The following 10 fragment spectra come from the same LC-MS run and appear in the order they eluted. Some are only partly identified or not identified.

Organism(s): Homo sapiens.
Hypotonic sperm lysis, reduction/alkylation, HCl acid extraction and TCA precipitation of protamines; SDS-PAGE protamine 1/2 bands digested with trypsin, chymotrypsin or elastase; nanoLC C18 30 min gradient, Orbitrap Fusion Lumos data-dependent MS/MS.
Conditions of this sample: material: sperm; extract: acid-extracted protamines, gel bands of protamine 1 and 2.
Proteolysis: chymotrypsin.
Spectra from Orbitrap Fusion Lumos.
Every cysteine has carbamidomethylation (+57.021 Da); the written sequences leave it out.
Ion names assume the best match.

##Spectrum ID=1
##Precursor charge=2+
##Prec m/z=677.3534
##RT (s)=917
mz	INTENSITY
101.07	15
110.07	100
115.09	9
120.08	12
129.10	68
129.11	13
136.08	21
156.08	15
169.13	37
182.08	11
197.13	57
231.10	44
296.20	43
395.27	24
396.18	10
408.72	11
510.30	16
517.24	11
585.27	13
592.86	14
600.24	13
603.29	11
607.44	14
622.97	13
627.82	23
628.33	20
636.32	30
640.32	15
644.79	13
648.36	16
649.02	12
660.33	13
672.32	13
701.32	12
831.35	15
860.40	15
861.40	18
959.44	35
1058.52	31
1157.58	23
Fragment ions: 231.10 (y2 +PD) | 959.44 (y9) | 1058.52 (y10 +V) | 1157.58 (y11 +V) | 627.82 (y12++ +P) | 197.13 (b2 +VP) | 296.20 (b3 +V) | 395.27 (b4 +V) | 169.13 (a2) | 101.07 (imm Q)
Matches:
#1 VPVVVDSKGQNPD [0.90]
Elemental formula: C58H96N16O21
Calculated mass: 1352.6936 Da
Bond coverage: 5 of 12
Protein: Ciliary microtubule inner protein 3 (CIMIP3, X6R8D5)
Location: 47-59
Measured neutral mass: 1352.692 Da

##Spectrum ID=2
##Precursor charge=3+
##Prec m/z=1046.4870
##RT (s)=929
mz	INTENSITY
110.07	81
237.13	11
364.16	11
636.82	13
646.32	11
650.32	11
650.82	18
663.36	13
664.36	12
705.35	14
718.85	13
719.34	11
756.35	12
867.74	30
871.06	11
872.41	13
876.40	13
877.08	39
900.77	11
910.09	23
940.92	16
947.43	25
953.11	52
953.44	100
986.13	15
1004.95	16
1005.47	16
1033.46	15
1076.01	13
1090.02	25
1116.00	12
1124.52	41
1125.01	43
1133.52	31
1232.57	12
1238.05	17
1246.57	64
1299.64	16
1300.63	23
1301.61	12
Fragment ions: 646.32 (y5) | 872.41 (y7 +PE) | 1238.05 (y22++) | 663.36 (b5) | 1299.64 (b11) | 650.32 (b11++) | 718.85 (b12++ +H) | 876.40 (b15++ +GQ(+0.98)E) | 940.92 (b16++ +E) | 1004.95 (b17++ +Q) | 1033.46 (b18++ +G) | 1090.02 (b19++ +L) | 1133.52 (b20++ +S) | 1246.57 (b22++ +PE) | 1124.52 (b20-H2O++) | 1125.01 (b20-NH3++) | 237.13 (int. HV) | 364.16 (int. PEH) | 110.07 (imm H)
Matches:
#1 RQQLHGQEQGHHGQ(+0.98)EEQGLSPEHVEVY [0.50]
#2 RQQLHGQEQ(+0.98)GHHGQEEQGLSPEHVEVY [0.15]
#3 RQQLHGQ(+0.98)EQGHHGQEEQGLSPEHVEVY [0.10]
Same sequence; the site is what is uncertain.
Measured neutral mass: 3136.439 Da

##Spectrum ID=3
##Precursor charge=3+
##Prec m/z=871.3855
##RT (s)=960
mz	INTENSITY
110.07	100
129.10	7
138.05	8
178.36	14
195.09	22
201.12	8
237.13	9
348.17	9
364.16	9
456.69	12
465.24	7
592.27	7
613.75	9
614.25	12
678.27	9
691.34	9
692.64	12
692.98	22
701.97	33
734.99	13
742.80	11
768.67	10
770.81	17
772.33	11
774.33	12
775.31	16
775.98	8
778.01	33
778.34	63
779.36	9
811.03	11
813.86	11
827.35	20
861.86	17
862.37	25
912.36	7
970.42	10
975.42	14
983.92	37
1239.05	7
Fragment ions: 195.09 (b2 +HG) | 775.31 (b7) | 912.36 (b8 +H) | 456.69 (b8++) | 613.75 (b11++ +GQE) | 678.27 (b12++ +E) | 770.81 (b14++ +QG) | 827.35 (b15++ +L) | 983.92 (b18++ +SPE) | 813.86 (y14-NH3++) | 861.86 (b16-H2O++) | 862.37 (b16-NH3++) | 975.42 (b18-NH3++) | 201.12 (int. LS) | 237.13 (int. HV) | 364.16 (int. PEH) | 465.24 (int. HVEV) | 592.27 (int. PEHVE) | 691.34 (int. PEHVEV) | 110.07 (imm H) | 614.25 (b11++ M+1)
Matches:
#1 HGQEQ(+0.98)GHHGQEEQGLSPEHVEVY [0.40]
#2 HGQ(+0.98)EQGHHGQEEQGLSPEHVEVY [0.40]
Same sequence; the site is what is uncertain.
Protein: Protamine-2 (PRM2, P04554)
Location: 22-44
Measured neutral mass: 2611.135 Da

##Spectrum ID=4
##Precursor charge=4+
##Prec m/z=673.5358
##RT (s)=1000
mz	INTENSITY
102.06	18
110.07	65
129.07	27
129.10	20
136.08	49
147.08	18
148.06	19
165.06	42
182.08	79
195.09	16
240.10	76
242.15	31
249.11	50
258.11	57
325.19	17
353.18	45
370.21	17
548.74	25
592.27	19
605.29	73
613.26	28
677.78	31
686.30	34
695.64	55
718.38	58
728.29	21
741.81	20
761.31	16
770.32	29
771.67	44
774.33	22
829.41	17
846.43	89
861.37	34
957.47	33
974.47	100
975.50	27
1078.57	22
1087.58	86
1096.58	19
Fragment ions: 182.08 (y1 +Y) | 195.09 (b2 +HG) | 774.33 (b7) | 548.74 (b10++ +HGQ) | 613.26 (b11++ +E) | 677.78 (b12++ +E) | 741.81 (b13++ +Q) | 770.32 (b14++ +G) | 728.29 (b19+++) | 761.31 (b20+++ +V) | 861.37 (b16-H3PO4++) | 592.27 (int. PEHVE) | 102.06 (imm E) | 110.07 (imm H) | 136.08 (imm Y)
Matches:
#1 HGQEQGHHGQEEQGLS(+79.97)PEHVEVY [0.90]
Elemental formula: C110H160N35O43P
Calculated mass: 2690.1147 Da
Bond coverage: 10 of 22
Protein: Protamine-2 (PRM2, P04554)
Location: 22-44
Measured neutral mass: 2690.114 Da

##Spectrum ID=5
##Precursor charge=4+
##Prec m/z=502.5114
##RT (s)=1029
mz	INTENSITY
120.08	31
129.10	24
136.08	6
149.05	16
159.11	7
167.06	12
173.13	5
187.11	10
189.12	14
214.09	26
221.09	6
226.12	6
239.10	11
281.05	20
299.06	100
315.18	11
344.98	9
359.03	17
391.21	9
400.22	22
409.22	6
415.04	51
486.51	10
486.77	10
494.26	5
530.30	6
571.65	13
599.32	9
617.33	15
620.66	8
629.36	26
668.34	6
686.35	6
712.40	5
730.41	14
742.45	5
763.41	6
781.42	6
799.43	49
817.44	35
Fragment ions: 629.36 (y6) | 315.18 (y6++) | 742.45 (y7 +L) | 571.65 (y16+++) | 620.66 (y17+++ +M(+15.99)) | 129.10 (y1-H2O) | 486.51 (prec-CH4SO++++) | 120.08 (imm F) | 486.77 (prec-CH4SO++++ M+1)
Matches:
#1 FM(+15.99)GDKDGQLEKLPQVSAK [0.60]
Measured neutral mass: 2006.016 Da

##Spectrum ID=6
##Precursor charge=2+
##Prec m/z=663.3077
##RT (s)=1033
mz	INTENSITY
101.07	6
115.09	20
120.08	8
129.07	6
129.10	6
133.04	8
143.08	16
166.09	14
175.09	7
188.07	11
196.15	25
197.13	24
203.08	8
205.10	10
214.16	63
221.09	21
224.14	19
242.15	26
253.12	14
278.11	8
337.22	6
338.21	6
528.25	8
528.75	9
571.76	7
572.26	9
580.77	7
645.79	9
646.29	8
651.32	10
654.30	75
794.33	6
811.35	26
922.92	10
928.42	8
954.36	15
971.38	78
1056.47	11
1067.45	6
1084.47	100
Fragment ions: 166.09 (y1 +F) | 253.12 (y2 +S) | 651.32 (y5 +RNQ) | 811.35 (y6 +C) | 971.38 (y7 +C) | 1084.47 (y8 +I) | 242.15 (b2 +QI) | 580.77 (b9++) | 794.33 (y6-NH3) | 954.36 (y7-NH3) | 1067.45 (y8-NH3) | 224.14 (b2-H2O) | 337.22 (b3-H2O) | 338.21 (b3-NH3) | 928.42 (b7-NH3) | 1056.47 (b8-NH3) | 528.25 (b8-H2O++) | 571.76 (b9-H2O++) | 572.26 (b9-NH3++) | 101.07 (a1) | 214.16 (a2) | 654.30 (prec-H2O++) | 120.08 (imm F) | 133.04 (imm C(cam)) | 528.75 (b8-H2O++ M+1)
Matches:
#1 QIICCRNQSF [0.99]
Elemental formula: C54H88N18O17S2
Calculated mass: 1324.6016 Da
Bond coverage: 6 of 9
Protein: Acrosomal protein SP-10 (ACRV1, P26436)
Location: 252-261
Measured neutral mass: 1324.601 Da

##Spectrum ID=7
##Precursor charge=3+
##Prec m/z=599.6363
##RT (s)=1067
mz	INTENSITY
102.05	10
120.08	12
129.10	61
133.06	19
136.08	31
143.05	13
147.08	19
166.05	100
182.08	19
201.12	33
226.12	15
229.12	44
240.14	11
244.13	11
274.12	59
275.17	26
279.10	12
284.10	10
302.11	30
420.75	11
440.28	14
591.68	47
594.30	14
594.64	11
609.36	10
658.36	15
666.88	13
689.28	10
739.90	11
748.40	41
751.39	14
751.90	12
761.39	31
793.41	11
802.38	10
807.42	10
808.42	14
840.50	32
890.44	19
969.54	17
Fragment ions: 182.08 (y1 +Y) | 609.36 (y11++) | 748.40 (y13++ +YD) | 302.11 (b2 +DW) | 751.39 (b13++) | 808.42 (b14++ +N) | 279.10 (y2-NH3) | 658.36 (y12-NH3++) | 284.10 (b2-H2O) | 274.12 (a2) | 226.12 (int. GPA) | 240.14 (int. PAA) | 136.08 (imm Y)
Matches:
#1 DWYDKKGPAAIQKNY [0.90]
Elemental formula: C83H121N21O24
Calculated mass: 1795.8893 Da
Bond coverage: 4 of 14
Protein: Keratin, type I cytoskeletal 9 (KRT9, P35527)
Location: 187-201
Measured neutral mass: 1795.887 Da

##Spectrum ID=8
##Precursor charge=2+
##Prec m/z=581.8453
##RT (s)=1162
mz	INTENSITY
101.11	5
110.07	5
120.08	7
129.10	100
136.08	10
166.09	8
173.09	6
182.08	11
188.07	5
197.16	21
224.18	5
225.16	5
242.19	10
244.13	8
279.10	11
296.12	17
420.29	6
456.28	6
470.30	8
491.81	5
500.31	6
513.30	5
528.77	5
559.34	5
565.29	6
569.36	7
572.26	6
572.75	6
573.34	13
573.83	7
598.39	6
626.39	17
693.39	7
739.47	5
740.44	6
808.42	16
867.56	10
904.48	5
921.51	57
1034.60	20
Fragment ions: 182.08 (y1 +Y) | 296.12 (y2 +N) | 565.29 (y5 +VGI) | 693.39 (y6 +K) | 808.42 (y7 +D) | 921.51 (y8 +L) | 1034.60 (y9 +I) | 242.19 (b2 +KI) | 470.30 (b4 +LD) | 598.39 (b5 +K) | 867.56 (b8 +VGI) | 279.10 (y2-NH3) | 904.48 (y8-NH3) | 224.18 (b2-H2O) | 225.16 (b2-NH3) | 101.11 (a1) | 244.13 (int. DK) | 456.28 (int. LDKV) | 136.08 (imm Y)
Matches:
#1 KILDKVGINY [0.99]
Elemental formula: C54H91N13O15
Calculated mass: 1161.6758 Da
Bond coverage: 7 of 9
Protein: Alpha-lactalbumin (LALBA, P00711)
Location: 113-122
Measured neutral mass: 1161.676 Da

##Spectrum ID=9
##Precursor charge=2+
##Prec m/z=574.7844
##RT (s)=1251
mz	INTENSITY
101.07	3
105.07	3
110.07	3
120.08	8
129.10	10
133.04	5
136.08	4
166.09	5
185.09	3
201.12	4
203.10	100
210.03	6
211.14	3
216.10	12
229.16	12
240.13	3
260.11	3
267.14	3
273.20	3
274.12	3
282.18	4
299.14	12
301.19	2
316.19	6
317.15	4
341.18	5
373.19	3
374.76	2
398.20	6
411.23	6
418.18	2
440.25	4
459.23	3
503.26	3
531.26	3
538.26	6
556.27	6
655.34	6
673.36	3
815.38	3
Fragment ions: 203.10 (y2 +PS) | 316.19 (y3 +L) | 216.10 (b2 +SQ) | 317.15 (b3 +T) | 503.26 (b5 +VS) | 673.36 (b7 +AV) | 185.09 (y2-H2O) | 299.14 (b3-H2O) | 398.20 (b4-H2O) | 556.27 (b6-H2O) | 655.34 (b7-H2O) | 815.38 (b8-H2O) | 201.12 (int. TV) | 211.14 (int. LP) | 260.11 (int. VC) | 274.12 (int. CL) | 373.19 (int. VCL) | 418.18 (int. SAVC) | 101.07 (imm Q) | 133.04 (imm C(cam))
Matches:
#1 SQTVSAVCLPS [0.99]
Elemental formula: C47H81N13O18S
Calculated mass: 1147.5543 Da
Bond coverage: 6 of 10
Measured neutral mass: 1147.554 Da

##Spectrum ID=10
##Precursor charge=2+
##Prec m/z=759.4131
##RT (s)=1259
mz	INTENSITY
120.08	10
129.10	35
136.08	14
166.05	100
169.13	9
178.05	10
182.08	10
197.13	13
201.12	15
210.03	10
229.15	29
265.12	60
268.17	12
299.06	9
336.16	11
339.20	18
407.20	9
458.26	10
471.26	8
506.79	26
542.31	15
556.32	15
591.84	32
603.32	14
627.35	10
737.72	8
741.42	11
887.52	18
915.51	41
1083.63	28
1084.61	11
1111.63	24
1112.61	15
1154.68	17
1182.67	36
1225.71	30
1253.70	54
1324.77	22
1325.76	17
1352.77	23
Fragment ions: 166.05 (y1 +M(+15.99)) | 265.12 (y2 +V) | 336.16 (y3 +A) | 407.20 (y4 +A) | 603.32 (y6 +PV) | 268.17 (b3 +LGP) | 915.51 (b9) | 458.26 (b9++) | 506.79 (b10++ +P) | 1111.63 (b11 +V) | 556.32 (b11++) | 1182.67 (b12 +A) | 591.84 (b12++) | 1253.70 (b13 +A) | 627.35 (b13++) | 1352.77 (b14 +V) | 201.12 (y2-CH4SO) | 887.52 (a9) | 1083.63 (a11) | 1225.71 (a13) | 1324.77 (a14) | 169.13 (int. PV-CO) | 197.13 (int. PV) | 339.20 (int. PVAA) | 136.08 (imm Y)
Matches:
#1 LGPGASRIYPVAAVM(+15.99) [0.99]
Elemental formula: C68H112N18O19S
Calculated mass: 1516.8072 Da
Bond coverage: 7 of 14
Protein: Transmembrane protein 89 (TMEM89, A2RUT3)
Location: 59-73
Measured neutral mass: 1516.812 Da